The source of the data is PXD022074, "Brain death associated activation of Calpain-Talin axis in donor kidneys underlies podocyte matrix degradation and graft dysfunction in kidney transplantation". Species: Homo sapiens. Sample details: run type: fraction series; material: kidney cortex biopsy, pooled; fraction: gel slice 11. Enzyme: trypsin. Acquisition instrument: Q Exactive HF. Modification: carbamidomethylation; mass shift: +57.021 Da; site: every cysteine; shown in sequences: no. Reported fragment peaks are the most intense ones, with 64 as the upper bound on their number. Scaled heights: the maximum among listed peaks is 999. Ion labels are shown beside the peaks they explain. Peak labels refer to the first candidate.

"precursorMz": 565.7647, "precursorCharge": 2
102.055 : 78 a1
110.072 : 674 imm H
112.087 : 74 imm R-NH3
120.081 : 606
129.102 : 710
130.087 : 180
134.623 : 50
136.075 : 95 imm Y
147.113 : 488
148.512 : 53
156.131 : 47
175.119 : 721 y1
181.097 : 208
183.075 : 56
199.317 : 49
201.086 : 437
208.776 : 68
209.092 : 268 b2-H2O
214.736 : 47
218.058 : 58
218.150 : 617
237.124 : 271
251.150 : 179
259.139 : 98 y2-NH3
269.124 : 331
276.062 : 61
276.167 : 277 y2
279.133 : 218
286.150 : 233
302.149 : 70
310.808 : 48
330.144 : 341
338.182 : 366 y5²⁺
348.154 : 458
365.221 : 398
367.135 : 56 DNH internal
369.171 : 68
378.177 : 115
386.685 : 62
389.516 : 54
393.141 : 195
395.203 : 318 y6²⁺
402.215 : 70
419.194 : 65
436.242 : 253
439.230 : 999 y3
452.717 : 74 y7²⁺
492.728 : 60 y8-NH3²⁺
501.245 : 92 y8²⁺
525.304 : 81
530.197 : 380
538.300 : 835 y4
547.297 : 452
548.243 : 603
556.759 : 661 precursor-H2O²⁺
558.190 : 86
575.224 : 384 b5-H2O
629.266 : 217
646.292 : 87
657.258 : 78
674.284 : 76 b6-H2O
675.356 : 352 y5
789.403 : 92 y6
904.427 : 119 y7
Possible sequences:
1. EPDNHVYTR | 99%
Modifications: none; Molecular formula: C48H71N15O17; Calculated mass: 1129.5152 Da; Mass error: -0.3 ppm; Cleavages seen: 8 of 8; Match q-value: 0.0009